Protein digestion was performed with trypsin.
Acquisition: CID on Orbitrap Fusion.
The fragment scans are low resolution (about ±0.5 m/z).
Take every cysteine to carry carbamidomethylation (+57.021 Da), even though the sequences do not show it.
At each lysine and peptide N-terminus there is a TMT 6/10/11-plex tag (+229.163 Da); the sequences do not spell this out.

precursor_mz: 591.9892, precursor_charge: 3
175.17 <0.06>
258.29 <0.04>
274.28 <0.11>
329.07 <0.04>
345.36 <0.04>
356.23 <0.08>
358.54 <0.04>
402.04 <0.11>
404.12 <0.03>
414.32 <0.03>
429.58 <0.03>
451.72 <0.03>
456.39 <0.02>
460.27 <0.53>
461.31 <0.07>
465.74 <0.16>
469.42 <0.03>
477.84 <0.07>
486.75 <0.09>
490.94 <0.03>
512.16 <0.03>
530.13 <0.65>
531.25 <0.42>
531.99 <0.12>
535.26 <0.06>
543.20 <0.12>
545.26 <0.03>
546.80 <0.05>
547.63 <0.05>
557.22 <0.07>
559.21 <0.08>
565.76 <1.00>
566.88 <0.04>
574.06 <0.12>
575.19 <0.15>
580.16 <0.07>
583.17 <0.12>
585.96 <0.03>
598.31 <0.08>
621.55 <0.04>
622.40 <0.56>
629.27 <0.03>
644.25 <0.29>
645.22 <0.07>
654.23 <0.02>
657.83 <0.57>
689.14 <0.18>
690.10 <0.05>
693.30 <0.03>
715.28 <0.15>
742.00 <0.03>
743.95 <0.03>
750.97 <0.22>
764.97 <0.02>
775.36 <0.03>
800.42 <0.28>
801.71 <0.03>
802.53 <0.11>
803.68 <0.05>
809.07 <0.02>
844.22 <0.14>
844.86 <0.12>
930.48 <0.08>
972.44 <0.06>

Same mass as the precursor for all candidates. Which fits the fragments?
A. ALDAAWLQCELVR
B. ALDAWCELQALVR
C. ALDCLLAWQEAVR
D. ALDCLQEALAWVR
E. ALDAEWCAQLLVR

Chosen: D (ALDCLQEALAWVR). The number of matched b and y ions is 4 for A, 4 for B, 9 for C, 15 for D and 3 for E.

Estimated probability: 0.99
Fragment annotation: 565.76 b8^2, 530.13 b7^2, 657.83 b10^2, 622.40 b9^2, 460.27 y3, 644.25 y5, 800.42 b12^2, 750.97 b11^2, 689.14 b4, 465.74 b6^2, 715.28 y6, 844.22 y7, 543.20 y9^2, 274.28 y2, 802.53 b5, 486.75 y8^2, 930.48 b6, 461.31 y3 iso1, 645.22 y5 iso1, 972.44 y8, 175.17 y1, 803.68 b5 iso1, 690.10 b4 iso1, 414.32 b2